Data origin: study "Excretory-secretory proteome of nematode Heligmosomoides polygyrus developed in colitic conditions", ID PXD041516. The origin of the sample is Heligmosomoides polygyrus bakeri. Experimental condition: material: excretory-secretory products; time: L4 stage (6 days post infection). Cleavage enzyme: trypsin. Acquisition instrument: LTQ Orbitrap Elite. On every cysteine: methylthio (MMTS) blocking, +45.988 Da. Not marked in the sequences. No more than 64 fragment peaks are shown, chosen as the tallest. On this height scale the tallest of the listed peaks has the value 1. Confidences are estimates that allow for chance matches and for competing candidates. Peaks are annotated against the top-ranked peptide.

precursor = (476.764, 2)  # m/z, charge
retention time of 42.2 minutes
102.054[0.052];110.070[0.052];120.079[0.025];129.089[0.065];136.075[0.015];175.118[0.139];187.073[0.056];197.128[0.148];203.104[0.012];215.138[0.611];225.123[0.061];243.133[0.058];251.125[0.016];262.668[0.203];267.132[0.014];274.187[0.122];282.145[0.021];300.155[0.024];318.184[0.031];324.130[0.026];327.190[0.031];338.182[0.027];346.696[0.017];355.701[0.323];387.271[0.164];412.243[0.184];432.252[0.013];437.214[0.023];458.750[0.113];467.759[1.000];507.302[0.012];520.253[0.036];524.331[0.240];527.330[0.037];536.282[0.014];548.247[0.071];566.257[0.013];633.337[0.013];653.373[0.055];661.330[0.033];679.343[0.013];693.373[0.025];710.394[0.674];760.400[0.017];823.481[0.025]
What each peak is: 175.118 y1, 274.187 y2, 387.271 y3, 524.331 y4, 262.668 y4 2+, 653.373 y5, 327.190 y5 2+, 710.394 y6, 355.701 y6 2+, 823.481 y7, 412.243 y7 2+, 243.133 b2, 300.155 b3, 566.257 b5, 679.343 b6, 507.302 y4-NH3, 318.184 y5-H2O 2+, 693.373 y6-NH3, 346.696 y6-H2O 2+, 225.123 b2-H2O, 282.145 b3-H2O, 548.247 b5-H2O, 661.330 b6-H2O, 760.400 b7-H2O, 102.054 a1, 215.138 a2, 467.759 parent-H2O 2+, 187.073 int. GE, 324.130 int. GEH, 437.214 int. IGEH, 110.070 imm. H
Match: EIGEHLVR
Confidence: 99%
Modifications: none
Molecular formula: C41H69N13O13
Calculated mass: 951.5138 Da
Intensity explained: 89%
Backbone bonds with an ion: 7 of 7
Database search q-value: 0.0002
Protein's organism: Heligmosomoides polygyrus